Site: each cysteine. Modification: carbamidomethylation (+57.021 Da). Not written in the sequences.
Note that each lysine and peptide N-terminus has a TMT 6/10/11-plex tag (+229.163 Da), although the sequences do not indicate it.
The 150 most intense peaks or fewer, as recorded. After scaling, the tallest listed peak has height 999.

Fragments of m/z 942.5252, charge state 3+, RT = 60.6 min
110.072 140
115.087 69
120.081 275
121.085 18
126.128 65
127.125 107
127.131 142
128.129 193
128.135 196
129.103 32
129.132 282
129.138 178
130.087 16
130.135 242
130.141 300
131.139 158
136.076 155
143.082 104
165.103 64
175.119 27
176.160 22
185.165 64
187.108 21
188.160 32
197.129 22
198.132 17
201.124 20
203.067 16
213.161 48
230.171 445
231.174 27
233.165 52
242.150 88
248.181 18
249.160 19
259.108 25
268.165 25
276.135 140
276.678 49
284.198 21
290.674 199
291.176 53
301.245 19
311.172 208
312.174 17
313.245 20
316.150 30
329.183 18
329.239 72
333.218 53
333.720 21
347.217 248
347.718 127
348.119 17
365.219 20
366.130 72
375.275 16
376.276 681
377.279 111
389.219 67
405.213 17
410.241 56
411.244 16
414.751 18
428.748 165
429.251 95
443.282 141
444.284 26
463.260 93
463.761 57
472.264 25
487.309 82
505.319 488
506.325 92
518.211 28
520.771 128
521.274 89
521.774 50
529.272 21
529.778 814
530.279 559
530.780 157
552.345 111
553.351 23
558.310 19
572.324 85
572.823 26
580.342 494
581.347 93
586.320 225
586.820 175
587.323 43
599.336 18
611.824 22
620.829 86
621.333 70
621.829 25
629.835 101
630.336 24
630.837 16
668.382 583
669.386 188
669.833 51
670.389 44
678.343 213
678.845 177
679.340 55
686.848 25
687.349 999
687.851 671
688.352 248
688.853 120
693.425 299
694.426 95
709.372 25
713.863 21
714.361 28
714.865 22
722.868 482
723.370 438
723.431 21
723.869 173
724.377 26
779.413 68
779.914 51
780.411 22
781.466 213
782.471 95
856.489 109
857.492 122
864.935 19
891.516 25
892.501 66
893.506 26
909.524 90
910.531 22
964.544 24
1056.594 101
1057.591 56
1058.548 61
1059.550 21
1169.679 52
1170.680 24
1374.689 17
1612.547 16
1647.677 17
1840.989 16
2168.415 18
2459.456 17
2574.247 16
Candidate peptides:
#1 VNHLYSDLSDALVIFQLYEK | 99%
Modifications: only the fixed ones
Backbone bonds with an ion: 19 of 19
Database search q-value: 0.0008
Protein: Plastin-2 (Lcp1, Q61233)
Organism: Mus musculus
Observed mass: 2824.554 Da
Matched peaks: 687.349 (b10^2+); 529.778 (b7^2+); 376.276 (y1); 687.851 (b10^2+ 13C); 668.382 (y3); 530.279 (b7^2+ 13C); 580.342 (b3); 505.319 (y2); 722.868 (b11^2+); 230.171 (cleaved tag); 723.370 (b11^2+ 13C); 130.141 (reporter ion); 693.425 (b4); 129.132 (reporter ion); 120.081 (imm(F)); 347.217 (b4^2+); 688.352 (b10^2+ 13C2); 130.135 (reporter ion); 586.320 (b8^2+); 781.466 (y4); 678.343 (b10-H2O^2+); 290.674 (b3^2+); 128.135 (reporter ion); 128.129 (reporter ion); 669.386 (y3 13C); 129.138 (reporter ion); 678.845 (b10-H2O^2+ 13C); 586.820 (b8^2+ 13C); 723.869 (b11^2+ 13C2); 428.748 (b5^2+); 131.139 (reporter ion); 530.780 (b7^2+ 13C2); 136.076 (imm(Y)); 127.131 (reporter ion); 443.282 (b2); 276.135 (internal-FQ); 110.072 (imm(H)); 520.771 (b7-H2O^2+); 347.718 (b4^2+ 13C); 688.853 (b10^2+ 13C3); 377.279 (y1 13C); 552.345 (a3); 856.489 (b5); 127.125 (reporter ion); 629.835 (b9^2+); 1056.594 (y6); 694.426 (b4 13C); 782.471 (y4 13C); 429.251 (b5^2+ 13C); 463.260 (b6-H2O^2+); 581.347 (b3 13C); 506.325 (y2 13C); 909.524 (y5); 521.274 (b7-H2O^2+ 13C); 242.150 (internal-QL); 620.829 (b9-H2O^2+); 487.309 (y2-H2O); 366.130 (internal-YSD); 329.239 (b1); 621.333 (b9-H2O^2+ 13C); 779.413 (b12^2+); 389.219 (internal-IFQ); 892.501 (y5-NH3); 126.128 (reporter ion); 185.165 (internal-LV-CO); 1058.548 (b7); 463.761 (b6-H2O^2+ 13C); 1057.591 (y6 13C); 679.340 (b10-H2O^2+ 13C2); 291.176 (b3^2+ 13C); 1169.679 (y7); 779.914 (b12^2+ 13C); 521.774 (b7-H2O^2+ 13C2); 213.161 (internal-LV); 670.389 (y3 13C2); 587.323 (b8^2+ 13C2); 316.150 (internal-SDL); 714.361 (b11-NH3^2+); 231.174 (cleaved tag 13C); 724.377 (b11^2+ 13C3); 444.284 (b2 13C); 893.506 (y5-NH3 13C); 472.264 (b6^2+); 621.829 (b9-H2O^2+ 13C2); 891.516 (y5-H2O); 630.336 (b9^2+ 13C); 1170.680 (y7 13C); 553.351 (a3 13C); 910.531 (y5 13C); 714.865 (b11-NH3^2+ 13C); 780.411 (b12^2+ 13C2); 713.863 (b11-H2O^2+); 1059.550 (b7 13C); 284.198 (internal-ALV); 201.124 (internal-LS); 301.245 (a1); 121.085 (imm(F) 13C); 405.213 (internal-QLY); 348.119 (internal-YSD-H2O); 203.067 (internal-SD); 630.837 (b9^2+ 13C2)

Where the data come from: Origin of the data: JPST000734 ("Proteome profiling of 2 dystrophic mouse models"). Taxonomy: Mus musculus. The sample: strain: C57BL/6 background; material: tibialis anterior muscle; health: mixed: healthy and Duchenne muscular dystrophy models; time: 16 weeks of age; multiplexed genotypes: wild type, mdx, mdx52 (3 mice each); fraction: IEF fraction 56. The protease used was trypsin. Precursors were fragmented using HCD; instrument: Q Exactive.